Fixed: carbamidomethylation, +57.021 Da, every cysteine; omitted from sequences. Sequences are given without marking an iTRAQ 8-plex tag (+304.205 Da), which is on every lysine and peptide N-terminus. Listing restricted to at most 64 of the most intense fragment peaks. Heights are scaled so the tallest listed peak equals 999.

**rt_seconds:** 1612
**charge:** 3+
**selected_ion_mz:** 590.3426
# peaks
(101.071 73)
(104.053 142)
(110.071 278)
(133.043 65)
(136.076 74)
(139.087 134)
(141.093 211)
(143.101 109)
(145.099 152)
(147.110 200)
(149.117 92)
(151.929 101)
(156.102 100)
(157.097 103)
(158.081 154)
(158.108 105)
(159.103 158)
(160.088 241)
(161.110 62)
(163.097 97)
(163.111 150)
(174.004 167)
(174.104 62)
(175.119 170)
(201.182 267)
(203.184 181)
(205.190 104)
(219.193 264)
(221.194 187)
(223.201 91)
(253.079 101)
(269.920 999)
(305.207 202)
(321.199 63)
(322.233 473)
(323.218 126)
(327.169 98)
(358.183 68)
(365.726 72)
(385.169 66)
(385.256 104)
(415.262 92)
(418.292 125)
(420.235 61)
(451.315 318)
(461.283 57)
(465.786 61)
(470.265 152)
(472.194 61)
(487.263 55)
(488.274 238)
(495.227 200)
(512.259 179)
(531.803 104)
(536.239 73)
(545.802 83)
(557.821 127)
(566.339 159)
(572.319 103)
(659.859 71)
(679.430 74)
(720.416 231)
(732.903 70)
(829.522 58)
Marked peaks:
* 451.315 = y1
* 566.339 = y2
* 679.430 = y3
* 420.235 = y4^2+
* 365.726 = b4^2+
* 829.522 = b5
* 415.262 = b5^2+
* 465.786 = b6^2+
* 545.802 = b7^2+
* 659.859 = b9^2+
* 133.043 = imm. C(cam)
Leading candidate: RTPAVTCLDK [0.90]
PTMs: only the fixed ones; Monoisotopic mass: 1768.0127 Da; Bonds covered: 6 of 9; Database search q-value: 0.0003; From protein: Acid ceramidase (C7M84_016632, A0A3R7SL38); Position in protein: 330-339; Observed mass: 1768.006 Da

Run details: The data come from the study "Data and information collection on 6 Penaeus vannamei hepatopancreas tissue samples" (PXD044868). The biological source of the sample is Penaeus vannamei. The sample was digested using trypsin. Run on Q Exactive HF.